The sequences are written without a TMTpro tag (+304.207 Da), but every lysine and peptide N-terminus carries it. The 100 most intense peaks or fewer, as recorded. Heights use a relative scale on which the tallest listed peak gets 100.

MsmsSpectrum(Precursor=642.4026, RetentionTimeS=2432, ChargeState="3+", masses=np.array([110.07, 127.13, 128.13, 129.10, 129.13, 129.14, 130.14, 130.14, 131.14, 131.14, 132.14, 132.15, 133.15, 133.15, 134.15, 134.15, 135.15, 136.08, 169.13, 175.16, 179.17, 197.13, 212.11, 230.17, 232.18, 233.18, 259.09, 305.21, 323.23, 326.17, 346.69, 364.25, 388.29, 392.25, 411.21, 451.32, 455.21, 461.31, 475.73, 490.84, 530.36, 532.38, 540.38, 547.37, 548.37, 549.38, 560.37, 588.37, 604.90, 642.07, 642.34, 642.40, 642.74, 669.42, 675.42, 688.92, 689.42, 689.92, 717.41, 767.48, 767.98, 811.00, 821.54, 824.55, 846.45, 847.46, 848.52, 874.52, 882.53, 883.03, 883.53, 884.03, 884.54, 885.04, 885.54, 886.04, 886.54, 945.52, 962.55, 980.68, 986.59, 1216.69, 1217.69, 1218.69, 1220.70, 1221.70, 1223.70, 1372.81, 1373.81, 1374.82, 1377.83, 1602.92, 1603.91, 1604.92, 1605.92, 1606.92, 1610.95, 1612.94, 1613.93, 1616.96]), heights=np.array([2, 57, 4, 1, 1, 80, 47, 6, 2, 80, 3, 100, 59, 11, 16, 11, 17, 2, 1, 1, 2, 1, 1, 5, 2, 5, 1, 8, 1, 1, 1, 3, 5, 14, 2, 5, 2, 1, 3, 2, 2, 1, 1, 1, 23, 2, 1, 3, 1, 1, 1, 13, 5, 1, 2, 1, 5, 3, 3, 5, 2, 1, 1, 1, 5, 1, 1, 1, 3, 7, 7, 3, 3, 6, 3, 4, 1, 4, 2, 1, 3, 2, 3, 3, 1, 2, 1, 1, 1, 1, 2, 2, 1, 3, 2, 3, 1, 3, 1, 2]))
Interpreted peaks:
- y1 +K, 451.32
- y2 +P, 548.37
- y3 +K, 980.68
- y3++, 490.84
- y4++ +V, 540.38
- y5++ +E, 604.90
- y6++ +E, 669.42
- y8++ +PV, 767.48
- b1 +S, 392.25
- b3 +PV, 588.37
- b4 +E, 717.41
- b5 +E, 846.45
- b6 +V, 945.52
- b7 +K, 1377.83
- b7++, 689.42
- y2-H2O, 530.36
- a1, 364.25
- a2, 461.31
- a3, 560.37
- parent+++, 642.40
- PVE internal, 326.17
- PVEE internal, 455.21
- PVEEVK internal, 986.59
- intact tag, 305.21
- tag reporter, 127.13
- tag reporter, 128.13
- tag reporter, 129.13
- tag reporter, 129.14
- tag reporter, 130.14
- tag reporter, 130.14
- tag reporter, 131.14
- tag reporter, 131.14
- tag reporter, 132.14
- tag reporter, 132.15
- tag reporter, 133.15
- tag reporter, 133.15
- tag reporter, 134.15
- tag reporter, 134.15
- tag reporter, 135.15
- y2 isotope, 549.38
- parent+++ isotope, 642.74
- b7++ isotope, 689.92
- y8++ isotope, 767.98
- b5 isotope, 847.46
Shortlist:
1) SPVEEVKPK (high)
Modified residues: only the fixed ones
Molecular formula: C69[13C]21H152N14[15N]6O24
Mass error: +2.3 ppm
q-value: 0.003
Protein match: Neurofilament medium polypeptide (Nefm, P08553)
Protein positions: 610-618
Taxon: Mus musculus
Residues the ladder does not order: P2-V3

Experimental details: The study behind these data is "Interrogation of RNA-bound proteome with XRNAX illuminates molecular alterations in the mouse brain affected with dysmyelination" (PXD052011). In terms of species, the sample is from Mus musculus. Recorded for this sample: material: whole brain. The protease used was trypsin. Mass spectrometer: Q Exactive HF-X. Fragmentation method: HCD.